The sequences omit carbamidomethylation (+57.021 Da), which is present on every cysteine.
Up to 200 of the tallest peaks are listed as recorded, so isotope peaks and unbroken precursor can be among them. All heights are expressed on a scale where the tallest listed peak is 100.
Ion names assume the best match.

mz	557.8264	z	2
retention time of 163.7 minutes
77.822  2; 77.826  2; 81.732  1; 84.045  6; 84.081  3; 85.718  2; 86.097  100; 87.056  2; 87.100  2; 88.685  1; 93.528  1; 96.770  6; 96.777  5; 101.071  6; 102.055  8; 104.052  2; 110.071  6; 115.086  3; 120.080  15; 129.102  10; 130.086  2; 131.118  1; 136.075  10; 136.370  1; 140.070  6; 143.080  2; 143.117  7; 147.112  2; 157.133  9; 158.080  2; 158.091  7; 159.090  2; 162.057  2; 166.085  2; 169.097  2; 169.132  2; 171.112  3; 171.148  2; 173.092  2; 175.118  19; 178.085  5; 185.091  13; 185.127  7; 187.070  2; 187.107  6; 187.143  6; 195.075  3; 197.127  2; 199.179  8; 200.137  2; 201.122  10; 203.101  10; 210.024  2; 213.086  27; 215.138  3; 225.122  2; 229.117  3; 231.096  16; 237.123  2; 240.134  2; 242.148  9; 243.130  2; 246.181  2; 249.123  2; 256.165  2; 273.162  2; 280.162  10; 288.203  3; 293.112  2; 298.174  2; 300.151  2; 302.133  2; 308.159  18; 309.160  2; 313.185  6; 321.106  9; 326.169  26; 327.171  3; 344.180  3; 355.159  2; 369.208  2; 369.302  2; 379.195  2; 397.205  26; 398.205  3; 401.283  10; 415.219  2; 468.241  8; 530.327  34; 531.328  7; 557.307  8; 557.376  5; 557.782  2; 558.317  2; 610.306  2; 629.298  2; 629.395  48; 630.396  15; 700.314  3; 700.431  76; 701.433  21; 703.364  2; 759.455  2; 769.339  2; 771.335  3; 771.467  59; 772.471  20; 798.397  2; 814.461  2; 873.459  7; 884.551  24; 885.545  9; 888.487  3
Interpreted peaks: 175.118 (y1 +R), 288.203 (y2 +L), 401.283 (y3 +I), 530.327 (y4 +E), 629.395 (y5 +V), 700.431 (y6 +A), 771.467 (y7 +A), 884.551 (y8 +L), 231.096 (b2 +ET), 344.180 (b3 +L), 415.219 (b4 +A), 158.091 (y1-17), 213.086 (b2-18), 326.169 (b3-18), 397.205 (b4-18), 468.241 (b5-18), 102.055 (a1), 203.101 (a2), 115.086 (internal AA-28), 143.080 (internal AA), 143.117 (internal AV-28), 157.133 (internal LA-28), 171.112 (internal AV), 185.127 (internal LA), 187.143 (internal TL-28), 197.127 (internal TL-18), 201.122 (internal VE-28), 215.138 (internal TL), 229.117 (internal VE), 242.148 (internal AAV), 256.165 (internal LAA), 84.045 (E-18 immonium), 86.097 (L/I immonium), 87.100 (L/I immonium 13C), 327.171 (b3-18 13C), 398.205 (b4-18 13C), 531.328 (y4 13C), 630.396 (y5 13C), 701.433 (y6 13C), 772.471 (y7 13C)
Peptide: ETLAAVEILR (confidence 0.99)
Molecular formula: C49H87N13O16 | Error: -1.0 ppm | Cleavages seen: 8 of 9 | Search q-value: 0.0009 | Residues whose order the peaks leave open: E1-T2

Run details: The proteins had been digested by trypsin. Mass spectrometer Q Exactive, fragmentation HCD.